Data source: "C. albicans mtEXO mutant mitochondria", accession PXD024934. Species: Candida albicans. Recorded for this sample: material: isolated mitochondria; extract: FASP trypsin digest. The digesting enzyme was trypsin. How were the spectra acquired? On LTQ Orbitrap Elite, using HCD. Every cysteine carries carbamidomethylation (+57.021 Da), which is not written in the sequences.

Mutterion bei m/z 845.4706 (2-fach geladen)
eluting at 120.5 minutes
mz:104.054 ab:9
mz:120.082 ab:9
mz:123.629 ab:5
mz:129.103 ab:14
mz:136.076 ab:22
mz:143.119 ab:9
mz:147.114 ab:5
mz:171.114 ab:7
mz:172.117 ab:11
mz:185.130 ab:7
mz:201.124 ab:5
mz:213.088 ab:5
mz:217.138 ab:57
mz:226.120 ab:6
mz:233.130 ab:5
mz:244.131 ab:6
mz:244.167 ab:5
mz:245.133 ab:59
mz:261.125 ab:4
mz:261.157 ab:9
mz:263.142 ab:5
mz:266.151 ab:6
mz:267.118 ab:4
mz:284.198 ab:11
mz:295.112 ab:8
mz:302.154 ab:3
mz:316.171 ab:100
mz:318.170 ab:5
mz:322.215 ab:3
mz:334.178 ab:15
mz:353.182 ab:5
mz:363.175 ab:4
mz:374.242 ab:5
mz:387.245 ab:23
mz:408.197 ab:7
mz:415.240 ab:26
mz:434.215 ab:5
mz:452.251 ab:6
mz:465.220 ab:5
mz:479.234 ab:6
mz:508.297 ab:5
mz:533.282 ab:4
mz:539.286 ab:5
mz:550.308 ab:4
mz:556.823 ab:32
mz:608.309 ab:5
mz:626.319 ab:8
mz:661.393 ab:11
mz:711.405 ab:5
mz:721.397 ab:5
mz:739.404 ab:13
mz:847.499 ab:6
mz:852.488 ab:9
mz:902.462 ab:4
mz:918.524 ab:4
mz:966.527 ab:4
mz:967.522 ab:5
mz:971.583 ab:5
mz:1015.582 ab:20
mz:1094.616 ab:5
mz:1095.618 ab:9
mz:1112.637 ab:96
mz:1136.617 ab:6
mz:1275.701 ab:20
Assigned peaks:
  147.114 y1+
  261.157 y2+
  374.242 y3+
  661.393 y6+
  847.499 y8+
  918.524 y9+
  1015.582 y10+
  508.297 y10++
  1112.637 y11+
  556.823 y11++
  1275.701 y12+
  245.133 b2+
  316.171 b3+
  415.240 b4+
  129.103 y1-H2O+
  244.131 y2-NH3+
  1095.618 y11-NH3+
  217.138 a2+
  387.245 a4+
  143.119 AV-CO internal
  171.114 AV internal
  185.130 IA internal
  201.124 SI internal
  233.130 YP-CO internal
  261.125 YP internal
  263.142 VY internal
  266.151 PPA internal
  284.198 IAV internal
  334.178 AVY internal
  353.182 PPAS internal
  452.251 PPASV internal
  539.286 PPASVS internal
  104.054 M immonium
  136.076 Y immonium
First choice: MIAVYPPASVSSILNK [0.99]
Molecular formula: C77H128N18O22S
Matched intensity: 78%
Bonds covered: 11 of 15
Protein: Mitochondrial import receptor subunit TOM20 (TOM20, Q5AIA0)
Position in protein: 140-155